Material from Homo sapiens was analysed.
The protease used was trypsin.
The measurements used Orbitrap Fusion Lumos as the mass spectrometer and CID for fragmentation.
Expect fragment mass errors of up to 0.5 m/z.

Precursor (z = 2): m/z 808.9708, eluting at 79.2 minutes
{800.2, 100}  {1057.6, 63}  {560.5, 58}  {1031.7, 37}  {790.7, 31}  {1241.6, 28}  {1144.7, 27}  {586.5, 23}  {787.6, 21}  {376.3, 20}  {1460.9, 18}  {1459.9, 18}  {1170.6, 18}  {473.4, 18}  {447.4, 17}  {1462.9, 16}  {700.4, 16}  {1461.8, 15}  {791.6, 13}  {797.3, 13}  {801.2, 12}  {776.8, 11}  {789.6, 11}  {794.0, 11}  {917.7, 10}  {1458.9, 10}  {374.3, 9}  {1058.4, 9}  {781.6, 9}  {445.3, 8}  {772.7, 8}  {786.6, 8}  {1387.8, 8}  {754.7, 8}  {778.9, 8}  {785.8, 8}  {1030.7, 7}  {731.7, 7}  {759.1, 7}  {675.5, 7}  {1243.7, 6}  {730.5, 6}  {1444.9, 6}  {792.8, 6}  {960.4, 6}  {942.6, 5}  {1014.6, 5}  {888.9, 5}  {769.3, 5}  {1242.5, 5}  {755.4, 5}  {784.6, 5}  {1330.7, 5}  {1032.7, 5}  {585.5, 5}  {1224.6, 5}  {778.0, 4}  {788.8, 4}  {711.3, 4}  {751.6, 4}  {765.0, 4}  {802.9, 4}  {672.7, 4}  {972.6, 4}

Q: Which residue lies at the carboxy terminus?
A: Lysine, K.

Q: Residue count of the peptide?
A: Residues: 11.

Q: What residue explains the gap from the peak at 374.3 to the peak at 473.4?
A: The spacing of 99.1 matches valine (V), whose residue mass is 99.1.

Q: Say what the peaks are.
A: 376.3 y1 +K(+229.16); 447.4 y2 +A; 560.5 y3 +L; 675.5 y4 +D; 789.6 y5 +N; 917.7 y6 +Q; 1031.7 y7 +N; 1144.7 y8 +I; 1243.7 y9 +V; 1330.7 y10 +S; 374.3 b2 +(+229.16)-GS; 473.4 b3 +V; 586.5 b4 +I; 700.4 b5 +N; 942.6 b7 +QN; 1057.6 b8 +D; 1170.6 b9 +L; 1241.6 b10 +A; 1014.6 y7-NH3; 1224.6 b10-NH3; 445.3 a3; 800.2 precursor-H2O++; 1032.7 y7 M+1; 1058.4 b8 M+1; 1242.5 b10 M+1

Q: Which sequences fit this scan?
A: (+229.16)-GSVINQNDLAK(+229.16) [confident]

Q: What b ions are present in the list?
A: b2, b3, b4, b5, b7, b8, b9 and b10.